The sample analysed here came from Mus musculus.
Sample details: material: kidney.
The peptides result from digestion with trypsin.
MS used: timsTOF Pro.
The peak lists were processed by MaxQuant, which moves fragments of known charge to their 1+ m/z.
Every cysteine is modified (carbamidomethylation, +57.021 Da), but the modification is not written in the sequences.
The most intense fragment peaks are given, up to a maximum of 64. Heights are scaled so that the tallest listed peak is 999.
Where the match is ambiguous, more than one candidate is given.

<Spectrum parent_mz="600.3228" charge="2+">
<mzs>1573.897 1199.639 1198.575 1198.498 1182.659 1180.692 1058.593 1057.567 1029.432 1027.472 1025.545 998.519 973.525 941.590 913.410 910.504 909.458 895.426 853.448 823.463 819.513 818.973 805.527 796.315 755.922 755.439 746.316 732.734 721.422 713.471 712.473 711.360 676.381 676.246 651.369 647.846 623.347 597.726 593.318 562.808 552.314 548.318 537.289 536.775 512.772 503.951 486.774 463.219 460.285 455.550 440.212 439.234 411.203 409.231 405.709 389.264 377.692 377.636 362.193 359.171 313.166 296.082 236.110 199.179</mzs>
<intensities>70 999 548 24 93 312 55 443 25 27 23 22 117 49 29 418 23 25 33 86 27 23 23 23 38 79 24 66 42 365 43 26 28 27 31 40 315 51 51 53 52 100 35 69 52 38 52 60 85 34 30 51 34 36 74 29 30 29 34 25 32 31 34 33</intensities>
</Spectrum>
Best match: AAFSK[Lactyl]YLTAR
Chance of being right: 75%
Observed mass: 1198.631 Da
Fragment assignments: y_4 460.285 | y_5 623.347 | y_6 823.463 | y_7 910.504 | y_8 1057.567 | b_7 853.448 | b_9 1025.545 | b_4-H2O 359.171 | precursor 1199.639